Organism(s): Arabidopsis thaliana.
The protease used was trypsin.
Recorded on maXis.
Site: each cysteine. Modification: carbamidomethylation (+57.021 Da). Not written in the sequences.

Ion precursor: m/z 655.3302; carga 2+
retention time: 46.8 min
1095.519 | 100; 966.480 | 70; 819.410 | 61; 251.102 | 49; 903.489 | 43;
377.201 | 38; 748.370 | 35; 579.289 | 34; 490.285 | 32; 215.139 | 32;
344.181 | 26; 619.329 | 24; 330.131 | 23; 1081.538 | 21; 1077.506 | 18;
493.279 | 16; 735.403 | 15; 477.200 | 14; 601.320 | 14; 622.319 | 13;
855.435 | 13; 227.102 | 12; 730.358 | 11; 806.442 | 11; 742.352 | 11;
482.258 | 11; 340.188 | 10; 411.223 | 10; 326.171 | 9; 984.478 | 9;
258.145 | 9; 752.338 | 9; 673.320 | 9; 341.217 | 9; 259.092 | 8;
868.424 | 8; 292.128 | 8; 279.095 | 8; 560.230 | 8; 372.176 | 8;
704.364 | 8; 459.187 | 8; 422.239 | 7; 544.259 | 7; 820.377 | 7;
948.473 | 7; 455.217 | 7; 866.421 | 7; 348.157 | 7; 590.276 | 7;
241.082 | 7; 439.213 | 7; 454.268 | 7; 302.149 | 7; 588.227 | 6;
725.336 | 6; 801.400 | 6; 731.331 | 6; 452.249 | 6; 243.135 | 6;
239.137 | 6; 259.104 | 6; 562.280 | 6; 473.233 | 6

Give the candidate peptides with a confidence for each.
{"TLEFAEELTEK": "99%"}

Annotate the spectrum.
m/z 377.201: y3
m/z 490.285: y4
m/z 619.329: y5
m/z 748.370: y6
m/z 819.410: y7
m/z 966.480: y8
m/z 1095.519: y9
m/z 215.139: b2
m/z 344.181: b3
m/z 562.280: b5
m/z 820.377: b7
m/z 258.145: y2-H2O
m/z 601.320: y5-H2O
m/z 730.358: y6-H2O
m/z 801.400: y7-H2O
m/z 948.473: y8-H2O
m/z 1077.506: y9-H2O
m/z 326.171: b3-H2O
m/z 473.233: b4-H2O
m/z 673.320: b6-H2O
m/z 241.082: int(EE-H2O)
m/z 243.135: int(LE)
m/z 259.092: int(EE)
m/z 330.131: int(AEE)
m/z 348.157: int(EFA)
m/z 372.176: int(EEL)
m/z 477.200: int(EFAE)